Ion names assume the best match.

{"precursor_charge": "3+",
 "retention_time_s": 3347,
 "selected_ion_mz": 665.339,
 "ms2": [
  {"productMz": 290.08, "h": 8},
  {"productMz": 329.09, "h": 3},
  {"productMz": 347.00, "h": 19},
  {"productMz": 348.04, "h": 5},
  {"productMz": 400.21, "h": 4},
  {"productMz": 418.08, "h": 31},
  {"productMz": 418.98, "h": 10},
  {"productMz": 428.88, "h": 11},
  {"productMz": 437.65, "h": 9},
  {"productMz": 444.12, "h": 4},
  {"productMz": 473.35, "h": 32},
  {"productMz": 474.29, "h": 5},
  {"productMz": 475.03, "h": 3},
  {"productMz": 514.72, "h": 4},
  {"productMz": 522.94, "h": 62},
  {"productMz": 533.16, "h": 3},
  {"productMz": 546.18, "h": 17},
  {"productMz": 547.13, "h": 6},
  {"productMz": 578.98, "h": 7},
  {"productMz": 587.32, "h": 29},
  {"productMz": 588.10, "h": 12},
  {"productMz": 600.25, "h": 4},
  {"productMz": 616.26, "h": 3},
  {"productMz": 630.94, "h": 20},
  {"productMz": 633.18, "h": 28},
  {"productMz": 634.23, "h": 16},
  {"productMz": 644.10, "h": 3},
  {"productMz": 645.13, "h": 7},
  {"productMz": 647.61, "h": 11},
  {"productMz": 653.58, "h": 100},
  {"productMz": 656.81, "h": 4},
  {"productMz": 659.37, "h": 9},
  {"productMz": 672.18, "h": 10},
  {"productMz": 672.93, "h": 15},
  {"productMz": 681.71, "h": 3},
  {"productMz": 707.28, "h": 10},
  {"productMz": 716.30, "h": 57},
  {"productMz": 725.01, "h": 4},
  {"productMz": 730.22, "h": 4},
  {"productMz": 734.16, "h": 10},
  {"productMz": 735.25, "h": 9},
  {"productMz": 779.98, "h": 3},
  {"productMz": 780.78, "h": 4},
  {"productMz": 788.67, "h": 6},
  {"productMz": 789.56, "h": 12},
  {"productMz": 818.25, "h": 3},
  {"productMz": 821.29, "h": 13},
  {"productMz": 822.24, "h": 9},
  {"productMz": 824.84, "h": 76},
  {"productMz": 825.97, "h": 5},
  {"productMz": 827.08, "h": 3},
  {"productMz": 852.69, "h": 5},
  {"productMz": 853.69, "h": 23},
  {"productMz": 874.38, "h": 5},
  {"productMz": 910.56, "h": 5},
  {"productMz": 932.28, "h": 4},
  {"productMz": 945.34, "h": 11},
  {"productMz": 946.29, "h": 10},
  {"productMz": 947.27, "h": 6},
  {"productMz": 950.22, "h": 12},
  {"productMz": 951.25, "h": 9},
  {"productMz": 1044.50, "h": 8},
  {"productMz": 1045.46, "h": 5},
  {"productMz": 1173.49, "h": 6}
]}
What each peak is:
290.08 → y2 +DR
347.00 → y3 +G
418.08 → y4 +A
546.18 → y5 +Q
633.18 → y6 +S
734.16 → y7 +T
821.29 → y8 +S
950.22 → y9 +E
444.12 → b2 +[TMT6plex]-TL
645.13 → b4 +SN
716.30 → b5 +A
874.38 → b7 +TG
437.65 → b7++
945.34 → b8 +A
473.35 → b8++
1044.50 → b9 +V
522.94 → b9++
1173.49 → b10 +E
587.32 → b10++
725.01 → b13++ +STS
824.84 → b15++ +QA
910.56 → b17++ +GD
329.09 → y3-H2O
616.26 → y6-NH3
932.28 → y9-H2O
672.18 → b12-H2O++
630.94 → b11++ or y13-H2O++
659.37 → precursor-H2O+++
418.98 → y4 isotope
547.13 → y5 isotope
951.25 → y9 isotope
1045.46 → b9 isotope
Potential peptides:
1. [TMT6plex]-TLSNATGAVESTSQAGDR [99%]
PTMs: a TMT 6/10/11-plex tag on the N-terminus
Molecular formula: C77[13C]4H137N24[15N]O33
Calculated mass: 1992.9915 Da
Matched intensity: 62%
Bonds covered: 14 of 17
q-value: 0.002
Protein's organism: Mus musculus
Observed mass: 1992.995 Da

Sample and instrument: Organisms in this study: Homo sapiens and Mus musculus. Urea lysis, reduction/alkylation, methanol-chloroform precipitation, LysC/trypsin digestion, TMT10-plex labelling, basic-pH reversed-phase fractionation (12 fractions), nanoLC C18 with SPS-MS3 on an Orbitrap Fusion. The sample: material: hippocampus; tmt channels: Ubqln2 knockout and wild type littermates mixed; method: TMT10-plex SPS-MS3, Orbitrap Fusion; fraction: 11. Digestion of the proteins employed trypsin. Peptides were fragmented with CID. Low-resolution MS/MS; allow 0.5 m/z on fragment masses.